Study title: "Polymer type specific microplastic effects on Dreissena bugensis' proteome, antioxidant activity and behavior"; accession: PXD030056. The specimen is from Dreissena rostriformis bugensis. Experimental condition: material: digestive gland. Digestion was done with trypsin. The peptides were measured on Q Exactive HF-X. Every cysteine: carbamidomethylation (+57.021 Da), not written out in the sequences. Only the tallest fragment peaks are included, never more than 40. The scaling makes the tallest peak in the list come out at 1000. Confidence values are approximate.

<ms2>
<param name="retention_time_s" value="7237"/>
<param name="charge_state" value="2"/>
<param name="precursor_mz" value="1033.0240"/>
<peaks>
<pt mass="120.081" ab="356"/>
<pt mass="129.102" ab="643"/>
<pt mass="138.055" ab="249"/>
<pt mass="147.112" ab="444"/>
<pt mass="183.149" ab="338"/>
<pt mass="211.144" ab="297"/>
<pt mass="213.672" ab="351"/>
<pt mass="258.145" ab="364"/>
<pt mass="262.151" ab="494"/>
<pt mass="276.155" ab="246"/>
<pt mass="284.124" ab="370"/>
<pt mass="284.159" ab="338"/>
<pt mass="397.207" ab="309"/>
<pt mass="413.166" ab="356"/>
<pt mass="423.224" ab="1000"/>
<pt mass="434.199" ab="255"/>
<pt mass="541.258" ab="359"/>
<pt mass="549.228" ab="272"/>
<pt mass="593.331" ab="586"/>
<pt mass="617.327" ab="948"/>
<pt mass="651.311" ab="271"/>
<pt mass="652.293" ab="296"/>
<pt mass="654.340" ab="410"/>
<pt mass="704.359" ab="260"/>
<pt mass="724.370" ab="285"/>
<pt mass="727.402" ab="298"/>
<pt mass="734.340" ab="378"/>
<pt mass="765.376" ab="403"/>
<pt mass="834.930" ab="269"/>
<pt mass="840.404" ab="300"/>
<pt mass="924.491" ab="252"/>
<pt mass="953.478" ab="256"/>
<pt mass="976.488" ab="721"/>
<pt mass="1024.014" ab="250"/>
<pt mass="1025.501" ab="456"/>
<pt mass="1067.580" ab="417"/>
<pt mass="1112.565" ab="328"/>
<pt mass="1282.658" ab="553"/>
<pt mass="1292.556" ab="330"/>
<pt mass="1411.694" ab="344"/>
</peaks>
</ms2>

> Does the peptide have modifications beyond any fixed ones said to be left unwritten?
No modifications to list.

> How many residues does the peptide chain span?
Residues: 19.

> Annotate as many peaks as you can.
y3	423.224
y18 2+	976.488
y1-H2O	129.102
y5	593.331
y12	1282.658
y1	147.112
b6	654.340
b15 2+	765.376
PAD internal	284.124
y2-H2O	258.145
PADEK internal	541.258
immonium F	120.081
PADE internal	413.166
y13	1411.694
a2	183.149
y10	1112.565
b4	397.207
b8	840.404
b2	211.144
y6	724.370
y15 2+	834.930
b9	953.478
y8	924.491
prec-H2O 2+	1024.014
y2	276.155

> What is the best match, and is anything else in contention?
IPADEKEGLSTSLMGIFEK
Assignment confidence: confident, 99%

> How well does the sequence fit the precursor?
The expected m/z is 1033.0297, making the error -5.5 ppm.

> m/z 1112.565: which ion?
The signal at m/z 1112.565 is annotated y10: the last 10 residues (STSLMGIFEK), charge 1+.